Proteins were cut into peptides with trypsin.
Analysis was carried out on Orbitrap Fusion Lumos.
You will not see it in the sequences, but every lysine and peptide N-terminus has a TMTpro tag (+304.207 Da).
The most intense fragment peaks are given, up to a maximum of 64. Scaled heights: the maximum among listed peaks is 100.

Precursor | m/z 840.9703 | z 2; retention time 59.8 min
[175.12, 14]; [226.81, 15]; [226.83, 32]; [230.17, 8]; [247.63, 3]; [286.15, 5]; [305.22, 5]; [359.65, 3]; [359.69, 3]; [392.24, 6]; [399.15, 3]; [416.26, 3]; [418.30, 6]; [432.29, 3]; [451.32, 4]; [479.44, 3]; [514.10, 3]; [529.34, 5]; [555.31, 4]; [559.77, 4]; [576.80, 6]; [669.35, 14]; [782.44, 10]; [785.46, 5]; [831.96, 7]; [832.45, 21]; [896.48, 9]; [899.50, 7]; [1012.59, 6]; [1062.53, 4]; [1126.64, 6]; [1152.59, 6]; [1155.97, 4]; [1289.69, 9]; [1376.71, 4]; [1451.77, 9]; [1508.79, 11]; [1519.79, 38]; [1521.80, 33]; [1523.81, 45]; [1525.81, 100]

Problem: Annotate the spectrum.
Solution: 175.12 y1, 416.26 y3, 529.34 y4, 785.46 y6, 899.50 y7, 1012.59 y8, 1126.64 y9, 1289.69 y10, 392.24 b1, 555.31 b2, 669.35 b3, 782.44 b4, 896.48 b5, 1152.59 b7, 286.15 y2-NH3, 831.96 prec-H2O++, 832.45 prec-NH3++, 305.22 intact tag

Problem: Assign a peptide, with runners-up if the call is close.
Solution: SYNLNQQLLQR, 0.99

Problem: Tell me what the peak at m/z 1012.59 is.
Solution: Identity of m/z 1012.59: y8 - the last 8 residues (LNQQLLQR), charge 1+.

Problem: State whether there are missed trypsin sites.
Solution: None were missed.